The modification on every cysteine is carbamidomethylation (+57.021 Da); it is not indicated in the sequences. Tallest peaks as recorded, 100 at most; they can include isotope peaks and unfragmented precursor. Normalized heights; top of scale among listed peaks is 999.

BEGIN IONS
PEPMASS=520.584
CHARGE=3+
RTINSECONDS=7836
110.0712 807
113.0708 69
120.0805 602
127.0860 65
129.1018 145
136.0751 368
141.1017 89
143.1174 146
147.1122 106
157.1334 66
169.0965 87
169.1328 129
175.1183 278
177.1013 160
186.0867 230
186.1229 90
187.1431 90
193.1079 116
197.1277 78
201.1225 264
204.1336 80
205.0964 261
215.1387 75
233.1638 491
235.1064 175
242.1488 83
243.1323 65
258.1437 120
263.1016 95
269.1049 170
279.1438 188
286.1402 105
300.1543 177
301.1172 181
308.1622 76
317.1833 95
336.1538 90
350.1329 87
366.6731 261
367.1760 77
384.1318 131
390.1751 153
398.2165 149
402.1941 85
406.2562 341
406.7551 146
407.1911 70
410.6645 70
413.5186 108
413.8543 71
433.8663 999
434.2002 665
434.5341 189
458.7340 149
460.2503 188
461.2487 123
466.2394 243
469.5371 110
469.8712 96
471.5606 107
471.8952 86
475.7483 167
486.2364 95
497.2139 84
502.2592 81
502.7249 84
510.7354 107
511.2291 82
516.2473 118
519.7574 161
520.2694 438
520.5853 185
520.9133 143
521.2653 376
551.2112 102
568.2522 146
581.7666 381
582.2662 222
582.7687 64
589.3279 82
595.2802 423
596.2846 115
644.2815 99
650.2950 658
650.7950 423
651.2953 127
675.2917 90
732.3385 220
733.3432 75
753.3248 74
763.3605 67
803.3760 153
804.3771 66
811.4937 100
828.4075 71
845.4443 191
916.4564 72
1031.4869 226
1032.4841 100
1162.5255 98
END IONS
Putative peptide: unknown
Precursor neutral mass: 1558.730 Da

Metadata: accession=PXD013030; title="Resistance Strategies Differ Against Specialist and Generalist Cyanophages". Experimental condition: organism: Synechococcus; treatment: cyanophage infection. Digested with trypsin. The instrument was Q Exactive, and the fragmentation method was HCD.